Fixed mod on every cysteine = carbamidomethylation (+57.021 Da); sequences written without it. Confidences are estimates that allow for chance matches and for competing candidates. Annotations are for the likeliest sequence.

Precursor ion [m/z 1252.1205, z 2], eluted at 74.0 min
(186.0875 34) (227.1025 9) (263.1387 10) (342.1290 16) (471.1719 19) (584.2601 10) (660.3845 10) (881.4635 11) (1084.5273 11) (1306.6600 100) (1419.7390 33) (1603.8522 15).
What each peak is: y6 = 660.3845, y11 = 1306.6600, y12 = 1419.7390, y14 = 1603.8522, b2 = 186.0875, internal PE = 227.1025, internal PED = 342.1290, internal PEDE = 471.1719, internal PEDEI = 584.2601
Candidates, best first:
1. GQMPEDEIALLPEEYQVESVVK - 0.60

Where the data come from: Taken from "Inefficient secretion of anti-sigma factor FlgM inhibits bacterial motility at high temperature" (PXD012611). The sample was prepared from Escherichia coli. SLS lysis with heat and sonication, reduction, alkylation, trypsin digestion, C18 cleanup; pooled peptides split into 6 high-pH fractions for library; nanoLC C18 on Q Exactive Plus, DDA top10 for library, DIA 19 windows for samples. Conditions of this sample: run type: fraction series; material: cells; pool: peptides of all growth temperatures (37°C and 42°C); extract: high pH reversed-phase peptide fraction. The digestion used trypsin.